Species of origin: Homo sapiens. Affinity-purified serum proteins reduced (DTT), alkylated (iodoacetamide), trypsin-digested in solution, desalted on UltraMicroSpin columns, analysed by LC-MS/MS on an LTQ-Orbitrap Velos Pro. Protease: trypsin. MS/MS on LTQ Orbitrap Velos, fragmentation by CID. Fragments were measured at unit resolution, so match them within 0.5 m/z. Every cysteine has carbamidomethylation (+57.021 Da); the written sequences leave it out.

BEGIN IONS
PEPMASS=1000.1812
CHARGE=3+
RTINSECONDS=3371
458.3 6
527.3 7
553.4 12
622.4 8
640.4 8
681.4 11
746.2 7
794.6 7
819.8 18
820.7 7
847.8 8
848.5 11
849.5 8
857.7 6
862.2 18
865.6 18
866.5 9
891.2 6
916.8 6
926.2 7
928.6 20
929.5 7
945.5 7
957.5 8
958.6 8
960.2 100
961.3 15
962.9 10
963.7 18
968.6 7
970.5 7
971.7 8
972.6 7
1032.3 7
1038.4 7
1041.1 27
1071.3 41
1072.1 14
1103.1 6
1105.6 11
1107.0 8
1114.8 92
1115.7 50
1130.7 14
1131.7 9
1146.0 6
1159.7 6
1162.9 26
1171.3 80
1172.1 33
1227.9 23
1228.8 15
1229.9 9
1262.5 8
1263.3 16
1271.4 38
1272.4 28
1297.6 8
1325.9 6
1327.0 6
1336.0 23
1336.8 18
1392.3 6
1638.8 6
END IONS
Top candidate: TNLESILSYPKDFTCVHQALKGFTTK [99%]
Modifications: only the fixed ones
Theoretical neutral mass: 2997.5270 Da
Matched intensity: 47%
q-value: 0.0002
Taxon: Homo sapiens
Order not fixed by the main ion series: T1-N2, Y9-D12, F13-V16, H17-Q18, G22-F23, T24-K26
Assigned peaks:
y5: 553.4
y6: 681.4
y7: 794.6
y8: 865.6
y10: 1130.7
y14^2+: 819.8
y18^2+: 1071.3
y19^2+: 1114.8
y20^2+: 1171.3
y21^2+: 1227.9
y22^2+: 1271.4
y23^2+: 1336.0
y24^2+: 1392.3
y24^3+: 928.6
b4: 458.3
b19^2+: 1103.1
b20^2+: 1159.7
b23^2+: 1325.9
y8-17: 848.5
y19-18^2+: 1105.6
b5-18: 527.3
b6-18: 640.4
b16-18^2+: 926.2
y8-17 isotope: 849.5
y8 isotope: 866.5
y10 isotope: 1131.7